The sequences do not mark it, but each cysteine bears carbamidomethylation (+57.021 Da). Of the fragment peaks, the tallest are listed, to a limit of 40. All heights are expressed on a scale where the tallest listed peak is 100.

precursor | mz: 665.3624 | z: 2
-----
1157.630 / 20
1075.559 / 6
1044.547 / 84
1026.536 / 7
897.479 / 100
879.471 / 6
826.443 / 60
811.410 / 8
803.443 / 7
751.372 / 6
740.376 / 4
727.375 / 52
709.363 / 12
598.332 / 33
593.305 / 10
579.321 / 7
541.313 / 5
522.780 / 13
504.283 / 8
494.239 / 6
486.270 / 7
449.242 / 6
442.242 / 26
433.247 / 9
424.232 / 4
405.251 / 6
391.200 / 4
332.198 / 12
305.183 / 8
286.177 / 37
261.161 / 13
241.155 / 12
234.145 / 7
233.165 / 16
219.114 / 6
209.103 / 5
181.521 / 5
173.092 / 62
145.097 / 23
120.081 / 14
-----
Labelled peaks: y9+ (897.479); y10+ (1044.547); b2+ (173.092); y8+ (826.443); y7+ (727.375); b3+ (286.177); y6+ (598.332); y4+ (442.242); a2+ (145.097); y11+ (1157.630); int LF-CO (233.165); immonium F (120.081); y10++ (522.780); int LF (261.161); y7-H2O+ (709.363); int ALF (332.198); b4+ (433.247); y3+ (305.183); b5+ (504.283); y2+ (234.145); b5-H2O+ (486.270); y11++ (579.321); y10-H2O+ (1026.536); y9++ (449.242); int FA (219.114); a4+ (405.251); y9-H2O+ (879.471); y5+ (541.313); int HA (209.103); y4-H2O+ (424.232)
Ranking:
#1 TALFAVEGVHASK	99%
Modifications: none
Calculated monoisotopic mass: 1328.7089 Da
Error: +1.0 ppm
Cleavages seen: 10 of 12
Organism: Toxoplasma gondii
Residues whose order the peaks leave open: T1-A2, S12-K13

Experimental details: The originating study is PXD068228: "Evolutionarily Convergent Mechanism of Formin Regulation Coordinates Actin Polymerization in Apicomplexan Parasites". Taxon: Toxoplasma gondii ME49. Recorded for this sample: strain: ME49; extract: in-gel tryptic digest. Peptides were generated by digestion with trypsin. Source instrument: Orbitrap Eclipse.